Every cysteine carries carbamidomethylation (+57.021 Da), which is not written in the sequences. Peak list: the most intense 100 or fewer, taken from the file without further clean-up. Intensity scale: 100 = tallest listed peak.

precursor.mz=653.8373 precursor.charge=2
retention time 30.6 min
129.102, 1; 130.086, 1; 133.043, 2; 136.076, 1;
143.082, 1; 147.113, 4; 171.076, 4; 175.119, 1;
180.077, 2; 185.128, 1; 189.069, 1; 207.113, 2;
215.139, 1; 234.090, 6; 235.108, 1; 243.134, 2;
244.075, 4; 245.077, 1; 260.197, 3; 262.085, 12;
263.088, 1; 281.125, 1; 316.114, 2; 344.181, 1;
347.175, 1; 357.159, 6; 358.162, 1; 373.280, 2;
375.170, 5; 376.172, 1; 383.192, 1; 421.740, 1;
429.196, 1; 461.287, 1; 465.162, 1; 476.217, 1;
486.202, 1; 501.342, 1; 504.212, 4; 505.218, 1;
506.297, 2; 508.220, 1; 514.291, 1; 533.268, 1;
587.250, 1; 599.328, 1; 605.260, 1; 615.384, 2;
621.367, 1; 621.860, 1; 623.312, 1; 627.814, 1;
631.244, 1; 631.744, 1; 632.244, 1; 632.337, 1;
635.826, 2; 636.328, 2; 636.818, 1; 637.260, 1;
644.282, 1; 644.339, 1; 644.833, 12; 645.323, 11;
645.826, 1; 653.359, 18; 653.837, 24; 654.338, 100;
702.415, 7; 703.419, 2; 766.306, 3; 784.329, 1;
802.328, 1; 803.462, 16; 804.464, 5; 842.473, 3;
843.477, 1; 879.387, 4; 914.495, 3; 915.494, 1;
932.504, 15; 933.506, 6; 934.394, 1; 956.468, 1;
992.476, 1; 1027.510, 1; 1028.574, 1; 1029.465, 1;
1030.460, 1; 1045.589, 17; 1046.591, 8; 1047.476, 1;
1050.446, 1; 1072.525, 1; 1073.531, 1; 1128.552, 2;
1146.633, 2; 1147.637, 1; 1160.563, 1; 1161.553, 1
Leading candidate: CTLETSNQLLK
Chance of being right: 99%
Other contenders: none
Modifications: only the fixed ones; Monoisotopic mass: 1305.6599 Da; Mass error: +0.1 ppm; Explained intensity: 53%; Order not shown by the fragments: none
Labelled peaks:
653.837,precursor++
1045.589,y9
803.462,y7
932.504,y8
262.085,b2
644.833,precursor-H2O++
645.323,precursor-NH3++
1046.591,y9 isotope
702.415,y6
933.506,y8 isotope
234.090,a2
357.159,b3-H2O
375.170,b3
804.464,y7 isotope
147.113,y1
244.075,b2-H2O
504.212,b4
260.197,y2
914.495,y8-H2O
615.384,y5
133.043,a1
1146.633,y10
373.280,y3
703.419,y6 isotope
243.134,internal LE
129.102,y1-H2O
645.826,precursor-NH3++ isotope
215.139,internal TL
501.342,y4
605.260,b5
915.494,y8-H2O isotope
344.181,internal TLE
1147.637,y10 isotope
514.291,y9-H2O++
486.202,b4-H2O
587.250,b5-H2O
130.086,y1-NH3
245.077,b2-H2O isotope
358.162,b3-H2O isotope
1030.460,b9-NH3
934.394,b8
347.175,a3
376.172,b3 isotope
1047.476,b9
476.217,a4
1160.563,b10
263.088,b2 isotope
505.218,b4 isotope
1029.465,b9-H2O

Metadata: Note that fragmentation was by HCD. Source: synthetic peptides.